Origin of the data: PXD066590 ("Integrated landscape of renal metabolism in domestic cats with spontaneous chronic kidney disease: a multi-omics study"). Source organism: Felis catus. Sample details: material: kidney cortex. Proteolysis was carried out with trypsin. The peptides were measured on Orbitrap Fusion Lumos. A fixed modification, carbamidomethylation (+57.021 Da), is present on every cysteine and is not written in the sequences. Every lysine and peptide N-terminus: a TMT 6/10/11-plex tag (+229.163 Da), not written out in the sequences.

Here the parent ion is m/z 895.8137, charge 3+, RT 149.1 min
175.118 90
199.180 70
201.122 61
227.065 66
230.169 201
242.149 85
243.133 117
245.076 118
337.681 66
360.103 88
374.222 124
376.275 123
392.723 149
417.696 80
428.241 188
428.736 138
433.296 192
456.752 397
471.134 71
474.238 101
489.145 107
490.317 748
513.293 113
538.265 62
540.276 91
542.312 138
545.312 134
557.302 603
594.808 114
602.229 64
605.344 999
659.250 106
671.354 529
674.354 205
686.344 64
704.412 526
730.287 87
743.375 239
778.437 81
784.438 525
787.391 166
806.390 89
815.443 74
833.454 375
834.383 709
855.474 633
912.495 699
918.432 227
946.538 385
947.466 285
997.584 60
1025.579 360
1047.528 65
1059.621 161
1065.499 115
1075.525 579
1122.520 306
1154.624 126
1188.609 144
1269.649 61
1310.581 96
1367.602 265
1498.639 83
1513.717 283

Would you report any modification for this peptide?
Yes, it carries deamidation on N19.

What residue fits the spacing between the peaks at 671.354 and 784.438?
Peak-to-peak difference 113.084; matches leucine or isoleucine (L/I), residue mass 113.084.

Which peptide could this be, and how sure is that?
GSPAELAGLEDEDIIIEVN(+0.98)GGK, almost certain, 99%

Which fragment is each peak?
internal ED-H2O 227.065, whole tag 230.169, internal LAG 242.149, internal EL 243.133, internal ED 245.076, internal DED 360.103, b(2)+ 374.222, y(1)+ 376.275, y(2)+ 433.296, internal EDED 489.145, y(3)+ 490.317, b(4)+ 542.312, y(4)+ 605.344, b(5)+ 671.354, y(5)+ 704.412, b(6)+ 784.438, y(6)-H2O+ 815.443, y(6)+ 833.454, b(7)+ 855.474, b(8)+ 912.495, y(7)+ 946.538, a(9)+ 997.584, b(9)+ 1025.579, y(8)+ 1059.621, b(10)+ 1154.624, b(11)+ 1269.649, b(13)+ 1513.717

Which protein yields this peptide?
PDZ domain-containing protein (PDZK1, A0ABI7ZKX1), residues 482 to 503.

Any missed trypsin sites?
Count: 0.

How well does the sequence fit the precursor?
The deviation from the calculated m/z of 895.8127 is +1.1 ppm.

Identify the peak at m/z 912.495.
At m/z 912.495: b(8)+, corresponding to the first 8 residues (GSPAELAG), charge 1+.